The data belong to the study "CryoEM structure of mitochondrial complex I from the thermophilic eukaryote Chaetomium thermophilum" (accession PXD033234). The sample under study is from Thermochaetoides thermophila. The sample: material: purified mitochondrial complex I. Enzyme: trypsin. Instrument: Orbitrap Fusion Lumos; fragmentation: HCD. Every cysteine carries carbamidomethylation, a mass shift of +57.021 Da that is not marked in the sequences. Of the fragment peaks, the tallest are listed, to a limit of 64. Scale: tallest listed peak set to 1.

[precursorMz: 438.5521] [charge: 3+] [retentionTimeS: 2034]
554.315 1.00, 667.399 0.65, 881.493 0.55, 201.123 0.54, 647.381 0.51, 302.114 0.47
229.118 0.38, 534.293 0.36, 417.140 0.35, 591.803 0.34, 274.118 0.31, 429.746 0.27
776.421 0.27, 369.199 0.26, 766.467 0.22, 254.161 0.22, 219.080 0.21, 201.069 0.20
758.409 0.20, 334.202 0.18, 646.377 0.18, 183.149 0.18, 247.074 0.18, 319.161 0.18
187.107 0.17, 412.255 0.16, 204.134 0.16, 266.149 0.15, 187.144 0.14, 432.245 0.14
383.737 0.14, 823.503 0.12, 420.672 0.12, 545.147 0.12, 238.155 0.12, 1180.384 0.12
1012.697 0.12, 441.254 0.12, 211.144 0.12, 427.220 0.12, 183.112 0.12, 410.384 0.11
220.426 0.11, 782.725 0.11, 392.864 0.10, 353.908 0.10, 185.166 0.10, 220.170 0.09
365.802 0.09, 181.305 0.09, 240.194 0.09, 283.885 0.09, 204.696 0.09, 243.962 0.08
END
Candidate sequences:
1. MDWDVLGKGHR | 0.99
Modifications: none
Chemical formula: C57H88N18O16S
Calculated monoisotopic mass: 1312.6346 Da
Mass error: -0.1 ppm
Bonds covered: 7 of 10
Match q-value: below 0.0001
Observed mass: 1312.634 Da
Stretches of unproven order: G7-K8, G9-R11
Peak assignments: [(369.199, "y3"), (554.315, "y5"), (667.399, "y6"), (334.202, "y6²⁺"), (766.467, "y7"), (383.737, "y7²⁺"), (881.493, "y8"), (441.254, "y8²⁺"), (534.293, "y9²⁺"), (591.803, "y10²⁺"), (247.074, "b2"), (432.245, "y8-H2O²⁺"), (219.080, "a2"), (417.140, "DWD internal")]